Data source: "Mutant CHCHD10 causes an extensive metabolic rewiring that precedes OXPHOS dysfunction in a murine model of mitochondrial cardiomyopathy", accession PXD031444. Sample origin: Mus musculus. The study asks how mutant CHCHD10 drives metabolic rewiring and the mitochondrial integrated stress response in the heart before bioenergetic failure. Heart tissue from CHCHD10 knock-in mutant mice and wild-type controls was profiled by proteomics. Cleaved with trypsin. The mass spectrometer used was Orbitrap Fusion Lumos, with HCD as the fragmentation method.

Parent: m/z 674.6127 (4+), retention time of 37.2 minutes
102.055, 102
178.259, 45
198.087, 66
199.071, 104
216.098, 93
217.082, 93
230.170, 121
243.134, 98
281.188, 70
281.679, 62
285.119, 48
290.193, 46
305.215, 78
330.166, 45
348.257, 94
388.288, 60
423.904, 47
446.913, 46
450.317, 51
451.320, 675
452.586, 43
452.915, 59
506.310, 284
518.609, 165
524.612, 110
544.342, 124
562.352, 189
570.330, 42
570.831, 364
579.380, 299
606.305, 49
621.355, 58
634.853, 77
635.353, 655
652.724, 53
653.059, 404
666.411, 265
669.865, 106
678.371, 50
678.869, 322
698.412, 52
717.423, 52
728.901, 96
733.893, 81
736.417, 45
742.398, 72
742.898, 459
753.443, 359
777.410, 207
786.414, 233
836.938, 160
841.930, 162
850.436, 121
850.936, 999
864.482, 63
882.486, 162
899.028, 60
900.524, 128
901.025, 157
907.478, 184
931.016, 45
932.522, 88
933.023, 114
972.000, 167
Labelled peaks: 451.32 (y1 +K[TMTpro]); 579.38 (y2 +Q); 290.19 (y2^2); 666.41 (y3 +S); 753.44 (y4 +S); 882.49 (y5 +E); 506.31 (b3^2 +[TMTpro]-Q[Ammonia-loss]K[TMTpro]Y); 570.83 (b4^2 +E); 635.35 (b5^2 +E); 678.87 (b6^2 +S); 742.90 (b7^2 +Q); 786.41 (b8^2 +S); 850.94 (b9^2 +E); 907.48 (b10^2 +L); 972.00 (b11^2 +E); 562.35 (y2-17); 281.68 (y2-17^2); 736.42 (y4-17); 864.48 (y5-18); 669.87 (b6-18^2); 733.89 (b7-18^2); 777.41 (b8-18^2); 841.93 (b9-18^2); 198.09 (SQ-18 internal); 199.07 (ES-18 internal); 216.10 (SQ internal); 217.08 (ES internal); 243.13 (EL internal); 330.17 (SEL internal); 102.06 (Imm-E); 305.22 (whole tag)
Candidate: [TMTpro]-Q[Ammonia-loss]K[TMTpro]YEESQSELESSQK[TMTpro], probability 70%
Measured neutral mass: 2694.422 Da